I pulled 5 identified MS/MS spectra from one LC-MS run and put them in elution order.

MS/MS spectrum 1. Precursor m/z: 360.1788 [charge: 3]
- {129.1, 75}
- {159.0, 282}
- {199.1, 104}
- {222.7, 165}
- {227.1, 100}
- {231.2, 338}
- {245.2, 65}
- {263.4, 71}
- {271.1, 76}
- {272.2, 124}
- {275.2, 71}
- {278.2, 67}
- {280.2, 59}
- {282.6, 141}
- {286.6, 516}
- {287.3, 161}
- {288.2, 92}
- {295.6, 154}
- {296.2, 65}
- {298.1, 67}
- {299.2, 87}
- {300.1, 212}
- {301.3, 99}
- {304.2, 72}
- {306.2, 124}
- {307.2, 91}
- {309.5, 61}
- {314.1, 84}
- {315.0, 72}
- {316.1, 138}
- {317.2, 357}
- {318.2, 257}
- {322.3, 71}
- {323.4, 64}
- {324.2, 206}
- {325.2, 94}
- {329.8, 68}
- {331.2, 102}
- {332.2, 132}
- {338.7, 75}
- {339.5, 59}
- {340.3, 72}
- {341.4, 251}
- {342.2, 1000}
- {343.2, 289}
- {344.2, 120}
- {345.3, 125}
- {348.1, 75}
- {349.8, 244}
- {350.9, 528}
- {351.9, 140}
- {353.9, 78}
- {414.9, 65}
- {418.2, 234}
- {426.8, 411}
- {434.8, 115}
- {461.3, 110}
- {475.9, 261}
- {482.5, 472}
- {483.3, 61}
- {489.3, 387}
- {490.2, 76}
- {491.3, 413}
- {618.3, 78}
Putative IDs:
#1 PEFDEWKK (prob. 95%)
Mass error: +1.4 ppm
Observed mass: 1077.515 Da
Cleavage: one end was not made by the enzyme
Fragment matches:
159.0 → W immonium
199.1 → a2
227.1 → b2
231.2 → y3^2+
245.2 → b4^2+
275.2 → y2
295.6 → y4^2+
426.8 → y6^2+
461.3 → y3
489.3 → b4
490.2 → b4 isotope
491.3 → y7^2+
618.3 → b5

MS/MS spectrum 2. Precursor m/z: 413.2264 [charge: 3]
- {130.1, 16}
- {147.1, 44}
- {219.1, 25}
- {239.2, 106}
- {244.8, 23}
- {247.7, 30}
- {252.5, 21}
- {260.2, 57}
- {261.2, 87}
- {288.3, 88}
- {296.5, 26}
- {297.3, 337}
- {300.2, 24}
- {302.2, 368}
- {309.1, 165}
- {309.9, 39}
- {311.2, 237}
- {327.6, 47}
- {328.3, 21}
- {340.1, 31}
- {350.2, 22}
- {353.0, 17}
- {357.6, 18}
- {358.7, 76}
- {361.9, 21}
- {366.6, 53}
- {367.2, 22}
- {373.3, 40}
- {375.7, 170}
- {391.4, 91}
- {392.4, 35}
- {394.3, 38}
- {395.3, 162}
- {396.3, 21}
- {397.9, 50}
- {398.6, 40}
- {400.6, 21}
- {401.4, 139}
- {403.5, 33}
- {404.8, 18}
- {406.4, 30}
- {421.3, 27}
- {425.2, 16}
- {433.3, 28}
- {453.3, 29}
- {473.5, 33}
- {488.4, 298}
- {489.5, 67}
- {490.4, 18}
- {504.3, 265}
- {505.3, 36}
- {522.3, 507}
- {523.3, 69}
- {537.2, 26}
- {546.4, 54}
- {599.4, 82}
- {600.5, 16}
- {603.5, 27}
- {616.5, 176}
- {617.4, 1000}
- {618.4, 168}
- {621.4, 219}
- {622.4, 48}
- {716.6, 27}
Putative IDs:
#1 KYETVQ[+0.9840]DILK (prob. 99%)
Mass error: -2.3 ppm
Observed mass: 1236.657 Da
Fragment matches:
147.1 → y1
260.2 → y2
302.2 → b5-H2O^2+
309.1 → y5^2+
311.2 → b5^2+
358.7 → y6^2+
373.3 → y3
375.7 → b6^2+
421.3 → b3
433.3 → b7^2+
488.4 → y4
489.5 → y4 isotope
504.3 → b4-H2O
522.3 → b4
523.3 → b4 isotope
617.4 → y5
618.4 → y5 isotope
621.4 → b5
622.4 → b5 isotope
716.6 → y6

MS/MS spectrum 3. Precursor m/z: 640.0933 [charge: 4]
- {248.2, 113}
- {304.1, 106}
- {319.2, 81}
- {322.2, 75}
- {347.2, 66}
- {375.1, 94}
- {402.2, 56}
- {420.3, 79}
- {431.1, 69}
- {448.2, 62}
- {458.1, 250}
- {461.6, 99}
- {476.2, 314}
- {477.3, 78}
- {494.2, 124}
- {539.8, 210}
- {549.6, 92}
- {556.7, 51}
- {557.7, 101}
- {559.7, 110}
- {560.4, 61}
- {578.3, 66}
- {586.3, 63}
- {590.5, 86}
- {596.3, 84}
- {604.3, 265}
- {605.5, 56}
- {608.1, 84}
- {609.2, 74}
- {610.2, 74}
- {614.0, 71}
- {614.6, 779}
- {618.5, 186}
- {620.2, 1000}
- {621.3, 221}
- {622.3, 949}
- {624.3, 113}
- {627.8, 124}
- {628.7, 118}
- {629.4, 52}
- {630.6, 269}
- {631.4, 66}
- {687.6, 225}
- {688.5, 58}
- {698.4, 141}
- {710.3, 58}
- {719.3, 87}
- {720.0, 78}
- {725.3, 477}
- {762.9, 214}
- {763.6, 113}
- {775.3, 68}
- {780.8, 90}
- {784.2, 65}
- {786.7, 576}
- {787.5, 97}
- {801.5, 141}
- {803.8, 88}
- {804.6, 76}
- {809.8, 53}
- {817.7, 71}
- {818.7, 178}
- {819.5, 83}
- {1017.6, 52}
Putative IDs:
#1 TPALISDYKEYHTDTTVKFVVK picked at isotope +2 (prob. 99%)
Observed mass: 2556.344 Da (M+2 peak)
Fragment matches:
461.6 → y8^2+
620.2 → y15^3+ or y5
687.6 → y17^3+
698.4 → b7
725.3 → y18^3+
762.9 → y19^3+
784.2 → y13^2+
786.7 → y20^3+

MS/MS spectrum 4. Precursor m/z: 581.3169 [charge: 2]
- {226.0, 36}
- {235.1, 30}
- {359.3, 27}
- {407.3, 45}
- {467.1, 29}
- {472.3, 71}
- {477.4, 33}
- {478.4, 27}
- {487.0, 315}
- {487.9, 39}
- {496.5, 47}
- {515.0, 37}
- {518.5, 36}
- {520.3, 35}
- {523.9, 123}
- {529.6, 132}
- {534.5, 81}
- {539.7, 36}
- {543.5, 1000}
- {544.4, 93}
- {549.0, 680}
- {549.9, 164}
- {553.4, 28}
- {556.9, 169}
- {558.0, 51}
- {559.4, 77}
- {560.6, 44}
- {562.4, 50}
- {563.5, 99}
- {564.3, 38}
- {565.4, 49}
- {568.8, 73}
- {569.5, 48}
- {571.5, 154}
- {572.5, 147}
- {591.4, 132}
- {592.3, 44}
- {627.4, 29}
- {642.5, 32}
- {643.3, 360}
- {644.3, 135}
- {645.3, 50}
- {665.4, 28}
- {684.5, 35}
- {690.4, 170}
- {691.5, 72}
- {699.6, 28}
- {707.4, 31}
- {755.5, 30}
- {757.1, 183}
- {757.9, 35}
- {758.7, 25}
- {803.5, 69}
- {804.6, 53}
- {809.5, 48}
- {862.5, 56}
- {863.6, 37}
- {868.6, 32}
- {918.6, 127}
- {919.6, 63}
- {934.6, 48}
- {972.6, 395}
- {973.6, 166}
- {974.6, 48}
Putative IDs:
#1 DKDIVALMTR (prob. 90%)
Mass error: -2.7 ppm
Observed mass: 1160.619 Da
Cleavage: one end was not made by the enzyme
Fragment matches:
359.3 → b3
407.3 → y3
472.3 → b4
520.3 → y4
523.9 → y9^2+
553.4 → b5-H2O
591.4 → y5
592.3 → y5 isotope
642.5 → b6
690.4 → y6
691.5 → y6 isotope
755.5 → b7
803.5 → y7
868.6 → b8-H2O
918.6 → y8
919.6 → y8 isotope

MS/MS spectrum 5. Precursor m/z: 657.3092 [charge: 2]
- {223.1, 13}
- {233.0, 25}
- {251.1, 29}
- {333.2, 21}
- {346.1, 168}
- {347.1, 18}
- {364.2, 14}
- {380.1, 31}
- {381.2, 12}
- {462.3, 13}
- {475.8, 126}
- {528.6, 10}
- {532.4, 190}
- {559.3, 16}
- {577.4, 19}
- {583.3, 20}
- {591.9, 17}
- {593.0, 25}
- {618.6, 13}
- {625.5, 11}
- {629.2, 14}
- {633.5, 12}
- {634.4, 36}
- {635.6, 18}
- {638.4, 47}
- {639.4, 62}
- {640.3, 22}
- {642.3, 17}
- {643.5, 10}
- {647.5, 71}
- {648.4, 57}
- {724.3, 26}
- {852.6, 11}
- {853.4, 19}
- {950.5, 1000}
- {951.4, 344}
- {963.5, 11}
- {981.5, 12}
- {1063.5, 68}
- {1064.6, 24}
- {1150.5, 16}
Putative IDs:
#1 YSIPEFDEWK (prob. 99%)
Mass error: +4.8 ppm
Observed mass: 1312.604 Da
Cleavage: one end was not made by the enzyme
Fragment matches:
233.0 → b2-H2O
251.1 → b2
333.2 → y2
346.1 → b3-H2O
475.8 → y7^2+
532.4 → y8^2+
724.3 → y5
950.5 → y7
951.4 → y7 isotope
1063.5 → y8
1064.6 → y8 isotope

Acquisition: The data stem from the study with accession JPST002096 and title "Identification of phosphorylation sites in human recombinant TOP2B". The sample originates from Homo sapiens. The study asks how ERK1 and ERK2 regulate TOP2B during immediate early gene transcription. Recombinant deubiquitinated human TOP2B purified from HEK293 cells was phosphorylated in vitro by ERK1 or ERK2 forms, or given kinase storage buffer only, and the TOP2B gel band was analysed to map phosphorylation sites. Conditions of this sample: strain: HEK293 (protein source); material: recombinant deubiquitinated TOP2B protein, gel band; treatment: none (ERK storage buffer); method: nano C18 LC-MS/MS, LTQ-Orbitrap Velos Pro, CID top-10. Proteins were digested with trypsin. Fragmentation technique: CID. Low-resolution MS/MS; allow 0.5 m/z on fragment masses.